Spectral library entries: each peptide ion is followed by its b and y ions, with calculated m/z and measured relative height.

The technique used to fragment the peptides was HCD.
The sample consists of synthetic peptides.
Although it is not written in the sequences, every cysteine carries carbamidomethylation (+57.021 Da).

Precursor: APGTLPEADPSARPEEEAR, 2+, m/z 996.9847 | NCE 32
169.097 1 b2
175.119 5 y1
246.156 18 y2
327.166 3 b4
375.199 4 y3
440.250 13 b5
504.241 5 y4
571.283 100 y10^2
664.315 5 y12^2
666.346 1 b7
730.337 7 y6
777.363 9 y14^2
833.905 3 y15^2
852.410 43 b9
884.429 2 y16^2
912.940 24 y17^2
961.466 5 y18^2
1141.560 69 y10
1263.633 3 b13
1327.624 2 y12
1489.728 3 b15
1553.719 3 y14
1618.771 2 b16
1818.850 2 b18

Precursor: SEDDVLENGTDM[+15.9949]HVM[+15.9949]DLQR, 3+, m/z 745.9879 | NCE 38
175.119 32 y1
217.082 100 b2
303.178 15 y2
332.109 36 b3
416.262 70 y3
447.136 61 b4
457.729 11 y7^2
531.289 23 y4
546.204 10 b5
588.760 5 y9^2
639.284 2 y10^2
659.288 2 b6
667.795 8 y11^2
678.324 36 y5
724.816 8 y12^2
777.392 26 y6
789.338 2 y13^2
914.451 21 y7
1061.487 3 y8
1176.514 2 y9

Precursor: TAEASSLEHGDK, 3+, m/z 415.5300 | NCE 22
147.113 2 y1
173.092 49 b2
228.614 1 y4^2
262.140 1 y2
293.135 1 y5^2
302.135 6 b3
319.161 4 y3
349.677 1 y6^2
373.172 1 b4
393.193 5 y7^2
436.709 17 y8^2
456.220 5 y4
463.714 1 b9^2
472.228 39 y9^2
536.749 100 y10^2
549.739 1 b11^2
572.267 33 y11^2
585.263 6 y5
698.347 4 y6
785.379 5 y7
872.411 8 y8
943.448 2 y9

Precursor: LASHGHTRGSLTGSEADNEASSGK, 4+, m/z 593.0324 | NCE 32
147.113 10 y1
204.134 14 y2
291.166 16 y3
378.198 44 y4
449.235 85 y5
502.755 11 b10^2
559.297 19 b11^2
578.278 38 y6
609.821 25 b12^2
638.331 54 b13^2
654.303 9 y20^3
681.847 51 b14^2
692.321 34 y7
746.369 100 b15^2
781.887 25 b16^2
807.348 43 y8
839.401 43 b17^2
878.385 27 y9
896.422 24 b18^2

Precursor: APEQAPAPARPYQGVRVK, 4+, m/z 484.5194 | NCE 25
147.113 1 y1
169.097 10 b2
279.690 1 y5^2
402.282 1 y3
424.251 43 y11^3
425.251 1 y7^2
426.198 13 b4
447.930 1 y12^3
473.777 1 y8^2
480.281 33 y13^3
495.262 1 b10^2
497.235 45 b5
501.351 1 y4
503.960 8 y14^3
546.646 3 y15^3
551.828 1 y9^2
558.372 7 y5
563.966 1 b16^3
587.346 7 y10^2
589.660 4 y16^3
594.288 4 b6
596.988 1 b17^3
622.011 7 y17^3
625.320 2 b12^2
635.873 100 y11^2
665.325 9 b7
671.391 9 y12^2
719.917 18 y13^2
755.436 5 y14^2
819.465 1 y15^2

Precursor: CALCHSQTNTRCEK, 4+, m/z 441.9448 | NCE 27
147.113 9 y1
232.075 16 b2
345.159 10 b3
420.863 23 y10^3
454.716 11 y7^2
474.207 79 y11^3
511.901 100 y12^3
518.746 7 y8^2
535.580 86 y13^3
540.222 7 b13^3
562.262 54 y9^2
630.791 55 y10^2
710.806 32 y11^2
807.378 5 y6
908.425 5 y7